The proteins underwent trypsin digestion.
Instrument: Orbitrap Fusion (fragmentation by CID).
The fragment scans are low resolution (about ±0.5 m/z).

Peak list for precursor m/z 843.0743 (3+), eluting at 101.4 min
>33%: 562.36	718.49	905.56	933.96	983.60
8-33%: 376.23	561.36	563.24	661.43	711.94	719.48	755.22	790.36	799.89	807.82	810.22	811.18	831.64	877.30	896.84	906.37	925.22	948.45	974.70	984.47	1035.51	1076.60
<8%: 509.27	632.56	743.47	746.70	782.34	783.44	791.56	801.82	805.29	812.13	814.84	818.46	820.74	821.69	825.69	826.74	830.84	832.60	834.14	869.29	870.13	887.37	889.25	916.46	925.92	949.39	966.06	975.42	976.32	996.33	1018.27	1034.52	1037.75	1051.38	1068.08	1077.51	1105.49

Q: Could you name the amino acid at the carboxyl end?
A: K, lysine.

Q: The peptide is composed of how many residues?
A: The peptide is 19 residues long.

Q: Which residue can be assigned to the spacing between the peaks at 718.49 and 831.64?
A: The gap is 113.15, which matches leucine or isoleucine (L/I), residue mass 113.08.

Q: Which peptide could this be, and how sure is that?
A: [TMT6plex]-GSQC[Carbamidomethyl]QSASSGNEC[Carbamidomethyl]NLGVWK[TMT6plex] (0.99)

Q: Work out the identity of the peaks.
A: 562.36 -> y2, 905.56 -> b15²⁺, 983.60 -> b17²⁺, 718.49 -> y4, 1076.60 -> b18²⁺, 974.70 -> b17-H2O²⁺, 948.45 -> b7, 376.23 -> y1, 563.24 -> y2 M+1, 1035.51 -> b8, 790.36 -> b5 or y12²⁺, 711.94 -> b12²⁺, 661.43 -> y3, 719.48 -> y4 M+1, 877.30 -> b6, 831.64 -> y5, 832.60 -> y5 M+1, 949.39 -> b7 M+1

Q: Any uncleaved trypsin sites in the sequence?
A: None.

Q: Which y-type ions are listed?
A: y1, y2, y3, y4 and y5.

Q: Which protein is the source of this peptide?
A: Trinucleotide repeat-containing gene 6B protein (TNRC6B, Q9UPQ9), residues 242 to 260.